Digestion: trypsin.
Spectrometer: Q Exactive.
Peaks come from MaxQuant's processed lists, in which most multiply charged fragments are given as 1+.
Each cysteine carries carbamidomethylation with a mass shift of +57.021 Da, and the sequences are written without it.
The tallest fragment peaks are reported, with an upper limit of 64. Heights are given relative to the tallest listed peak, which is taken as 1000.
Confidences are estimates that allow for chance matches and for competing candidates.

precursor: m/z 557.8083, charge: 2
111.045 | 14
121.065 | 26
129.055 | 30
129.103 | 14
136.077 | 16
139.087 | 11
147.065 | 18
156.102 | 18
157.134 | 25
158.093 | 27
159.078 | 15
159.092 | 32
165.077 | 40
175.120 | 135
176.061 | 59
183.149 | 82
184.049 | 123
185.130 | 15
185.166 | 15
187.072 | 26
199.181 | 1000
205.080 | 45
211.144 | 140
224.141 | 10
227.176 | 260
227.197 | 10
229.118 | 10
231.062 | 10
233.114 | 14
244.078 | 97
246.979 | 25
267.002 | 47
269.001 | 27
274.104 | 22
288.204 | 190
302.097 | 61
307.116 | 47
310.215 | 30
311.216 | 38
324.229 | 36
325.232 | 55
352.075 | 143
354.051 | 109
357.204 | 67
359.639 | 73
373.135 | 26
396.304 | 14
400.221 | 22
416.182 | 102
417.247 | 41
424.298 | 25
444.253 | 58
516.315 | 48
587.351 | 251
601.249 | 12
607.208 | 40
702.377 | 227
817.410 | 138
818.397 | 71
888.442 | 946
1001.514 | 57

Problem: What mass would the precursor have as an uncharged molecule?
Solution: Subtract 1.00728 from the m/z and multiply the result by 2: 1113.602 Da.

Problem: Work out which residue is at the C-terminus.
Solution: Arginine, i.e. R.

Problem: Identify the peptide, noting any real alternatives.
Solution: {"LIADDAVEIR": "confident"}

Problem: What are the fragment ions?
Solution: 157.134 [IA-CO internal], 158.093 [y1-NH3], 159.078 [AD-CO internal], 175.120 [y1], 185.130 [IA internal], 187.072 [AD internal], 199.181 [a2], 227.176 [b2], 229.118 [VE internal], 231.062 [DD internal], 288.204 [y2], 302.097 [ADD internal], 373.135 [ADDA internal], 400.221 [y3-NH3], 417.247 [y3], 516.315 [y4], 587.351 [y5], 702.377 [y6], 817.410 [y7], 888.442 [y8]

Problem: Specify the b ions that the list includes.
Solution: b2.

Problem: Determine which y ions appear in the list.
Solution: y1, y2, y3, y4, y5, y6, y7 and y8.

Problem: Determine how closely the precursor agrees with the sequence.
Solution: m/z calculated: 557.8088. Resulting error: -0.8 ppm.

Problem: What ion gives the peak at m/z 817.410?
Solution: Identity of m/z 817.410: y7 - the last 7 residues (DDAVEIR), charge 1+.